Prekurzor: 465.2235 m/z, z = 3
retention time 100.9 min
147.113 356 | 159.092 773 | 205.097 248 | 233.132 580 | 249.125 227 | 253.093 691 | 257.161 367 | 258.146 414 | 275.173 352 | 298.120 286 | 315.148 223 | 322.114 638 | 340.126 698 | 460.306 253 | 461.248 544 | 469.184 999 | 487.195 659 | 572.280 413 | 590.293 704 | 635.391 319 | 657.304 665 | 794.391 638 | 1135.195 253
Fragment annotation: 147.113 = y1 +K | 275.173 = y2 +Q | 461.248 = y3 +W | 590.293 = y4 +E | 794.391 = y6 +GF | 253.093 = b2 +DH | 340.126 = b3 +S | 487.195 = b4 +F | 657.304 = b6 +LG | 257.161 = y2-H2O | 258.146 = y2-NH3 | 572.280 = y4-H2O | 322.114 = b3-H2O | 469.184 = b4-H2O | 205.097 = int GF | 315.148 = int WQ | 159.092 = immonium W
Sequences that fit: {"DHSFLGFEWQK": "high"}
Modified residues: none | Calculated mass: 1392.6463 Da | Precursor mass error: +1.7 ppm | Intensity explained: 83% | Cleavages seen: 9 of 10 | From protein: Src kinase-associated phosphoprotein 2 (Skap2, Q3UND0) | Location: 129-139 | Measured neutral mass: 1392.649 Da | Residues whose order the peaks leave open: D1-H2

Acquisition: The sample was sourced from Mus musculus. Digestion was done with trypsin. Setup: Orbitrap Exploris 480, HCD.